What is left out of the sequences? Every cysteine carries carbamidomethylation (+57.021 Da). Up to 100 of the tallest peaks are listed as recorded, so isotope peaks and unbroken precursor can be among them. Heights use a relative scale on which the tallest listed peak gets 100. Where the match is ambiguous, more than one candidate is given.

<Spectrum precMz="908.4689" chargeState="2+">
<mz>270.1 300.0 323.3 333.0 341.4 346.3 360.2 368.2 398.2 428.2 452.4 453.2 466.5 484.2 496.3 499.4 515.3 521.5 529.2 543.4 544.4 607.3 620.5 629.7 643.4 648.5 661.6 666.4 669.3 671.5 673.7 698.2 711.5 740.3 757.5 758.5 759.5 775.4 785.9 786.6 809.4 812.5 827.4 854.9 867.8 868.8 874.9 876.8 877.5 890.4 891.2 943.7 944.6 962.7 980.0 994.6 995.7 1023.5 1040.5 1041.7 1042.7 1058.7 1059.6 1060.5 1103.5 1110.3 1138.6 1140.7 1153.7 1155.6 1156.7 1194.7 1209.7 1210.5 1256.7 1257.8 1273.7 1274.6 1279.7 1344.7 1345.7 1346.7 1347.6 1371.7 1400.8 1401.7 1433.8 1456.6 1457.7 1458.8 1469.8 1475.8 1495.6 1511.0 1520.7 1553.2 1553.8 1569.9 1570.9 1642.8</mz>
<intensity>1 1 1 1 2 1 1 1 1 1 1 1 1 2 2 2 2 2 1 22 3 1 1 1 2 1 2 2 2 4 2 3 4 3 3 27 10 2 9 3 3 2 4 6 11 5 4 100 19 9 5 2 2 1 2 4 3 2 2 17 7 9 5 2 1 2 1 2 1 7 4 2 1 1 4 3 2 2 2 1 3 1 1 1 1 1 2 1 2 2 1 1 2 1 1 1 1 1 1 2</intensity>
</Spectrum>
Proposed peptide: VM[Oxidation]LGE[Methyl]TNPADSKPGTIR
Reliability: 0.85
Next best: something else, probability 0.15
Modified residues: oxidation on M2 and methylation on E5
Elemental formula: C76H130N22O27S
Monoisotopic mass: 1814.9196 Da
Error: +2.0 ppm
Intensity explained: 34%
Fragment ions: 521.5 y10 2+ | 543.4 y5 | 544.4 y5 M+1 | 661.6 b6 | 671.5 y6 | 757.5 b7-H2O | 758.5 y7 | 759.5 y7 M+1 | 775.4 b7 | 785.9 y15 2+ | 1023.5 y10-H2O | 1040.5 b10-H2O | 1041.7 y10 | 1042.7 y10 M+1 | 1058.7 b10 | 1059.6 b10 M+1 | 1155.6 y11 | 1156.7 y11 M+1 | 1273.7 b12 | 1274.6 b12 M+1

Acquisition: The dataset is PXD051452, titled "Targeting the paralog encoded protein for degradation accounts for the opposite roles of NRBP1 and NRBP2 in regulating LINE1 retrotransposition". Sample: Homo sapiens. The protease here was trypsin. Fragment m/z values are accurate only to about 0.5.